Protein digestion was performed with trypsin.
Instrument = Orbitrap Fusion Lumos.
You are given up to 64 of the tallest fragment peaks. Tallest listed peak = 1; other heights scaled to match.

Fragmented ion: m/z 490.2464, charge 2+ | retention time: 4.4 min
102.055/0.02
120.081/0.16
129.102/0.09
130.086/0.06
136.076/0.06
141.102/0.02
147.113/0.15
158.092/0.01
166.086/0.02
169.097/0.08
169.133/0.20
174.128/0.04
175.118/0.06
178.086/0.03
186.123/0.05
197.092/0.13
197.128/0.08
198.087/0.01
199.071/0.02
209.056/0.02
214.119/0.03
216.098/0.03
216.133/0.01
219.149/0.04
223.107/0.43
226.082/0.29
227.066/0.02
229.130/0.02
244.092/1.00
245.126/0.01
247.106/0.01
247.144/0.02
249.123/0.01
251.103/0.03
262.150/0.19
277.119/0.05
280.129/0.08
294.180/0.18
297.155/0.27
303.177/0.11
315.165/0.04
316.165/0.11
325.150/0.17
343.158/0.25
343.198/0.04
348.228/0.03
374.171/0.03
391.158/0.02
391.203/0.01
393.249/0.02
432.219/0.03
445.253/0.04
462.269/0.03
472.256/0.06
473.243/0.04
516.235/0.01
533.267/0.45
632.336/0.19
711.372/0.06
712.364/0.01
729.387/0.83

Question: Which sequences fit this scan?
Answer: SYPVTEQR
Confidence: firm, 99%

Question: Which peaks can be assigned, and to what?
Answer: 175.12 y1, 303.18 y2, 432.22 y3, 533.27 y4, 632.34 y5, 729.39 y6, 251.10 b2, 158.09 y1-NH3, 516.24 y4-NH3, 711.37 y6-H2O, 712.36 y6-NH3, 223.11 a2, 102.06 imm E, 136.08 imm Y

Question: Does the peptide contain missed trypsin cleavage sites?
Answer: No.